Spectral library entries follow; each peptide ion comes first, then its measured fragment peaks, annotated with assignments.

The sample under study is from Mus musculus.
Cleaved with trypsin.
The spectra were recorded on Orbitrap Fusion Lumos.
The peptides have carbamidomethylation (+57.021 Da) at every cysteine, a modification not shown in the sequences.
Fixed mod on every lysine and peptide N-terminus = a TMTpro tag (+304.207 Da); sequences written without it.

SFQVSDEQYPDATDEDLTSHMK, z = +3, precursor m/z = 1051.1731
110.071,12% <imm H>
119.049,2%
120.080,6% <imm F>
136.075,24% <imm Y>
183.112,2%
185.055,2% <SD-H2O internal>
185.092,4% <PD-CO internal>
193.108,4%
197.103,3% <SH-CO internal>
203.066,8% <SD internal>
213.086,21% <PD internal>
217.081,7% <TD internal>
225.098,8% <SH internal>
227.102,3%
230.170,15%
240.097,7% <EQ-H2O internal>
245.076,13% <DE internal>
247.107,3%
258.108,5% <EQ internal>
269.106,6% <HM internal>
276.134,5% <FQ internal>
284.124,19% <PDA internal>
287.116,5%
302.134,3% <VSD internal>
305.214,12% <intact tag>
314.098,3% <SDE-H2O internal>
326.145,3% <TSH internal>
332.108,9% <SDE internal>
334.190,8%
356.138,4% <SHM internal>
360.103,6% <DED internal>
364.251,3% <a1>
367.161,6%
376.149,4% <YPD internal>
385.171,5% <PDAT internal>
388.287,4%
392.246,31% <b1>
403.729,4% <y4++>
427.240,5%
431.176,2% <VSDE internal>
451.319,47% <y1>
454.252,3% <y5++>
460.167,3% <SDEQ internal>
461.150,4% <TDED internal>
482.187,3%
500.198,9% <PDATD internal>
510.795,3% <y6++>
511.319,7% <a2>
521.304,3% <b2-H2O>
532.189,2%
539.314,34% <b2>
549.275,2%
556.341,10%
564.300,3%
582.360,51% <y2>
611.229,2%
629.240,3% <PDATDE internal>
637.293,3%
639.378,14% <a3>
666.370,4%
667.373,100% <b3>
719.418,42% <y3>
726.256,5%
738.447,14% <a4>
744.267,13%
749.415,2% <b4-NH3>
765.441,3%
766.441,68% <b4>
806.451,27% <y4>
829.359,3%
835.462,3% <b5-H2O>
853.473,22% <b5>
857.351,4%
882.425,3% <y13++>
907.329,3%
907.498,19% <y5>
950.491,3% <b6-H2O>
951.473,2% <b6-NH3>
968.500,47% <b6>
1020.581,9% <y6>
1069.546,6% <a7>
1097.542,39% <b7>
1114.568,9%
1135.609,7% <y7>
1154.492,3%
1182.491,3%
1197.606,11% <a8>
1207.587,4% <b8-H2O>
1225.600,40% <b8>
1246.643,3% <y8-H2O>
1264.652,4% <y8>
1313.531,3%
1360.668,8% <a9>
1379.673,3% <y9>
1388.664,16% <b9>
1480.726,5% <y10>
1551.763,5% <y11>
1607.720,7%
1763.842,11% <y13>
1926.903,3% <y14>
Confidence: 99%

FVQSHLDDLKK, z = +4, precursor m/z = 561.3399
110.071,58% <imm H>
120.080,37% <imm F>
136.075,21%
155.081,4%
158.092,5%
159.091,4%
169.133,11%
175.119,21%
182.081,4%
183.149,5%
187.071,4%
197.103,7%
197.128,12%
201.123,5%
202.082,12%
215.102,4%
216.097,4%
223.155,4%
225.098,6%
230.170,32%
232.177,8%
241.082,5%
251.150,4%
254.077,4%
286.139,7%
289.114,6%
305.214,45% <intact tag>
310.212,4%
323.225,28%
324.101,5%
342.111,9%
376.253,14%
388.289,32%
392.247,6%
404.280,6%
418.298,20%
424.288,8% <a1>
433.272,32%
440.213,7%
443.248,7% <b5-H2O++>
450.299,7%
451.319,100% <y1>
452.282,35% <b1>
461.304,26%
468.277,14%
477.299,13%
498.856,10% <y3++>
533.336,13% <b2-H2O>
538.351,29%
539.314,19%
546.393,19%
551.351,28% <b2>
564.403,15%
565.362,14%
576.367,20%
633.315,16%
633.388,32%
639.377,7%
650.331,39%
667.373,49%
669.390,8%
677.418,5%
679.409,29% <b3>
687.399,6%
690.408,4%
705.409,17%
718.479,5%
738.447,4% <a4>
745.487,4%
746.472,11%
748.339,20%
748.430,12% <b4-H2O>
766.441,34% <b4>
780.457,13%
784.381,5%
797.399,28%
827.443,6%
833.505,6%
834.452,18%
839.580,7%
847.407,5%
858.476,4%
869.439,15%
875.505,18% <a5>
903.499,15% <b5>
921.437,8%
940.472,4%
962.536,7%
965.549,6%
967.551,8%
1011.511,6%
1070.635,25%
1183.721,20%
1226.759,22% <y5>
1246.639,17% <b8>
1339.843,16% <y6>
1927.077,10%
1931.097,14%
2012.170,5%
2086.206,29%
Confidence: 98%

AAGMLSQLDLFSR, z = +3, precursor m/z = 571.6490
120.081,11% <imm F>
136.075,5%
158.092,3% <y1-NH3>
159.091,2%
171.113,2%
173.128,2% <LS-CO internal>
175.119,11% <y1>
181.061,3%
181.097,3%
183.113,3% <LS-H2O internal>
183.149,2%
195.097,2%
197.128,4%
201.112,2%
201.123,6% <LS internal>
216.098,11% <SQ internal>
229.118,4% <LD internal>
230.170,6%
233.165,2%
235.107,2% <FS internal>
245.124,6% <y2-NH3>
262.151,8% <y2>
269.124,3%
282.145,2%
288.154,2%
305.214,8% <intact tag>
311.171,2% <LSQ-H2O internal>
326.169,2%
329.181,2% <LSQ internal>
339.166,2%
342.202,3% <LDL internal>
348.256,4% <a1>
357.176,3% <QLD internal>
376.251,13% <b1>
390.303,2%
392.192,5% <y3-NH3>
404.282,6%
409.219,12% <y3>
417.745,3%
418.298,10%
426.238,5%
430.734,4% <y7-H2O++>
444.208,2% <SQLD internal>
447.288,13% <b2>
451.320,14%
503.307,4%
503.351,2%
504.310,76% <b3>
522.303,40% <y4>
531.382,6%
547.315,4%
548.372,2%
559.352,2%
564.403,2%
566.345,3%
602.419,2%
607.355,26% <a4>
614.419,3%
618.387,2%
619.319,2% <y5-H2O>
620.304,3% <y5-NH3>
632.429,6%
634.347,6%
635.350,100% <b4>
637.330,43% <y5>
645.811,2%
646.383,7%
680.429,2%
720.442,4% <a5>
732.403,2% <y6-H2O>
745.452,10%
746.516,2%
748.431,16% <b5>
750.413,40% <y6>
817.455,9% <b6-H2O>
817.553,2%
833.470,2%
835.465,5% <b6>
860.460,3% <y7-H2O>
861.445,13% <y7-NH3>
873.565,2%
874.573,2%
877.498,2%
878.471,16% <y7>
911.502,5%
921.523,2%
930.465,3%
945.512,2% <b7-H2O>
947.488,2% <y8-H2O>
948.478,3% <y8-NH3>
963.523,3% <b7>
965.503,35% <y8>
984.446,5%
986.450,5%
994.501,2%
1078.587,5% <y9>
1141.569,6%
1526.823,2%
1555.842,2%
1711.955,3%
Confidence: 99%

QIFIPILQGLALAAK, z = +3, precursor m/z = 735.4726
120.081,6% <imm F>
136.076,11%
157.133,2% <LA-CO internal>
173.092,1%
183.113,1%
183.149,8% <IP-CO internal>
185.128,3% <LA internal>
186.087,3% <QG internal>
197.128,2%
200.139,1%
201.087,3%
201.123,3%
209.117,1%
211.144,9% <IP internal>
225.123,1%
228.134,1%
229.118,6%
230.077,2%
230.170,7%
232.177,2%
240.098,2%
242.150,6% <LQ internal>
243.134,1%
251.102,3%
258.108,2%
282.145,2%
293.113,4%
299.171,9% <LQG internal>
305.214,7% <intact tag>
314.169,2%
324.228,7% <IPI internal>
329.145,2%
343.161,2%
344.145,3%
351.200,2%
353.182,2%
370.208,2% <QGLA internal>
379.197,2%
379.758,2%
388.288,3%
408.140,3%
418.298,6%
433.273,9% <b1>
442.229,1%
450.317,2%
451.320,37% <y1>
457.229,1%
481.313,1%
492.282,2%
504.346,1% <y2-H2O>
509.308,6% <PILQG internal>
518.362,2% <a2>
522.357,30% <y2>
531.340,1%
532.341,21%
546.357,13% <b2>
562.352,4%
580.362,14%
593.394,28% <y3>
617.430,4%
622.393,2% <PILQGL internal>
633.389,1%
644.423,2%
645.425,29%
650.396,2%
651.399,24%
665.431,3% <a3>
677.343,1%
692.423,1%
693.425,44% <b3>
706.478,14% <y4>
758.509,9%
764.483,2%
777.513,15% <y5>
805.507,2%
806.509,100% <b4>
872.532,2%
873.535,27%
878.526,2%
903.563,23% <b5>
947.620,3% <y7>
986.619,4%
988.651,2% <a6>
993.552,3%
1016.645,26% <b6>
1083.633,1%
1101.646,20%
1106.636,1%
1129.729,14% <b7>
1204.487,1%
1222.496,1%
1264.707,1%
1314.810,33% <b9>
1351.540,1%
1393.750,3%
1514.606,1%
2203.386,2%
Confidence: 99%

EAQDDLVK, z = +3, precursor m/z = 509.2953
110.071,7%
119.049,2%
120.081,3%
136.076,39%
155.081,2%
157.097,4%
158.092,2%
167.082,5%
171.113,2%
175.119,7%
181.061,1%
181.097,3%
185.092,5%
185.165,2%
199.071,2%
199.108,2%
200.103,2% <AQ internal>
201.123,3% <DL-CO internal>
216.098,2% <QD-CO internal>
224.103,3%
227.066,4%
229.118,7% <DL internal>
230.115,9%
230.170,14%
231.061,3% <DD internal>
232.177,4%
233.092,2%
244.093,2% <QD internal>
253.151,2%
281.125,2%
286.151,2%
298.104,2%
298.137,3%
305.215,14% <intact tag>
319.194,2%
321.210,2%
323.225,4%
331.148,2%
342.093,2%
362.236,9%
373.184,2%
388.288,4%
390.210,5%
391.263,2%
406.262,5% <a1>
419.258,21%
420.241,4%
426.242,3%
433.254,3%
434.257,48% <b1>
450.318,5%
451.320,100% <y1>
477.299,5% <a2>
487.284,8% <b2-H2O>
491.258,11%
504.347,16%
505.294,40% <b2>
520.345,4%
522.321,14%
532.342,38%
548.377,5%
550.389,47% <y2>
564.405,4%
566.348,2%
570.301,3%
571.284,3%
586.363,2%
588.310,38%
605.358,3% <a3>
633.353,17% <b3>
659.348,2%
663.400,3%
663.473,4% <y3>
664.348,5%
667.410,3%
695.405,9%
716.369,8%
730.363,2% <b4-H2O>
731.354,4% <b4-NH3>
735.385,2%
748.380,10% <b4>
752.427,8%
763.414,2%
778.499,1% <y4>
780.559,2%
791.422,2%
809.448,15%
845.395,2% <b5-H2O>
846.380,3% <b5-NH3>
862.404,4%
863.407,81% <b5>
876.399,2%
877.401,3%
948.495,2% <a6>
976.492,6% <b6>
1039.461,2%
1126.492,2%
1214.693,2%
1368.805,4%
1369.661,5%
Confidence: 99%